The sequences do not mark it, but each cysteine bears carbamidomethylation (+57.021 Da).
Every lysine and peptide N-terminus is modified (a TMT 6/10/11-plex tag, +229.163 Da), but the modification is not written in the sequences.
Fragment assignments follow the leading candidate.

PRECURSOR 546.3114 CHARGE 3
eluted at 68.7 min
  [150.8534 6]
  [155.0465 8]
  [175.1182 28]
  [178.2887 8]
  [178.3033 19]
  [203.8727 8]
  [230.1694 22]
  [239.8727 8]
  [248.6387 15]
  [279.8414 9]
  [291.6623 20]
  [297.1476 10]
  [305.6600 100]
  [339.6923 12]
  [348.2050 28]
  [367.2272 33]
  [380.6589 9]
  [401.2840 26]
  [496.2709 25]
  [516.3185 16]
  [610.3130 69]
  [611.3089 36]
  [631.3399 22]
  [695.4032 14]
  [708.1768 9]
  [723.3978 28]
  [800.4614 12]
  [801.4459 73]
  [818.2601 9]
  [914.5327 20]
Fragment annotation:
175.12,y1+ +R
401.28,y3+ +II
516.32,y4+ +D
631.34,y5+ +N(deam)
801.45,y7+ +GI
914.53,y8+ +I
367.23,b1+ +H
496.27,b2+ +E
248.64,b2++
610.31,b3+ +N
305.66,b3++
723.40,b4+ +I
297.15,b3-NH3++
695.40,a4+
230.17,whole tag
Peptide candidates: {"HENIIGIN(deam)DIIR": "99%"}
Modified residues: deamidation on N8
Calculated mass: 1635.9147 Da
Measured neutral mass: 1635.912 Da

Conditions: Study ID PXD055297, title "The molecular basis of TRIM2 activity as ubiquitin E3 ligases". The study's record names Homo sapiens and Mus musculus. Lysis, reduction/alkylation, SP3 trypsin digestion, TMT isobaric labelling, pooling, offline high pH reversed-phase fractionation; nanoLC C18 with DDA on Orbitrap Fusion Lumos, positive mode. Sample details: method: TMT isobaric labelling, high pH reversed-phase fractionation, nanoLC-MS/MS DDA; fraction: fraction 10. Digested with trypsin. Note that fragmentation was by HCD.